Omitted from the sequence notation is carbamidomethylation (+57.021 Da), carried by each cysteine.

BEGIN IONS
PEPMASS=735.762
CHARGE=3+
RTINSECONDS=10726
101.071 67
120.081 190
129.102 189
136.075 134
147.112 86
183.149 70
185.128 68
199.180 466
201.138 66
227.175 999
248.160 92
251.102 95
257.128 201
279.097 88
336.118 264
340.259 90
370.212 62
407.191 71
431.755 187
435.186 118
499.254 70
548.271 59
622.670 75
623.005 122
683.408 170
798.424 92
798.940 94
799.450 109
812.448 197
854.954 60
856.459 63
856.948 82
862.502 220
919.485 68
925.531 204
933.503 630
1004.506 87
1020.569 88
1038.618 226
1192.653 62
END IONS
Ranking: {"LLIPGN(+0.98)YKLTASAPGYLAITK": "85%", "LLIPGNYKLTASAPGYLAITK as its M+1 isotope": "5%"}
PTMs: deamidation on N6 | Molecular formula: C104H169N23O29 | Share of listed intensity explained: 64% | Backbone bonds with an ion: 8 of 20 | Taxon: Homo sapiens | Neutral mass: 2204.264 Da | Stretches of unproven order: P4-G5, N6-L9, T10-A11, S12-A13, P14-I19
Annotation, taking the likeliest candidate:
  129.102 y1-H2O
  136.075 immonium Y
  147.112 y1
  185.128 int LA
  199.180 a2
  227.175 b2
  248.160 y2
  251.102 int N(+0.98)Y-CO
  279.097 int N(+0.98)Y
  336.118 int GN(+0.98)Y
  340.259 b3
  407.191 int N(+0.98)YK
  431.755 y8++
  622.670 y18+++
  623.005 y18+++ iso1
  856.459 y16++
  862.502 y8
  933.503 y18++
  1020.569 y10
  1192.653 y12

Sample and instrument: Taxon: Homo sapiens. Recorded for this sample: material: prostate tissue (FFPE radical prostatectomy); extract: whole cell protein extract, SAX fractionated; method: Super-SILAC spike-in reference, Q Exactive. Digest: trypsin. Peptide fragmentation: HCD.